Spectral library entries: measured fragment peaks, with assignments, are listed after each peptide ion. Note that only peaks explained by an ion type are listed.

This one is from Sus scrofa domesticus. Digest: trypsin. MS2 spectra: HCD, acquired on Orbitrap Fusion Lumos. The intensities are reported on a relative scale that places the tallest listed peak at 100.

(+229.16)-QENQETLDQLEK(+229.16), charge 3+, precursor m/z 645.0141
187.14	13	internal TL-CO
197.13	6	internal TL-H2O
215.14	5	internal TL
226.08	6	internal EN-H2O
230.17	100	cleaved tag
244.09	13	internal EN
330.23	7	a1
358.23	26	b1
376.28	81	y1
459.28	8	a2
487.27	30	b2
487.31	14	y2-H2O
505.32	73	y2
573.32	6	a3
584.29	5	b3-NH3
601.31	43	b3
618.40	37	y3
701.38	14	a4
728.45	5	y4-H2O
729.37	42	b4
729.43	17	y4-NH3
746.46	12	y4
830.42	14	a5
841.39	7	b5-NH3
858.41	43	b5
861.49	17	y5
931.47	6	a6
941.45	26	b6-H2O
959.46	18	b6
1187.57	11	b8
P(correct): 99%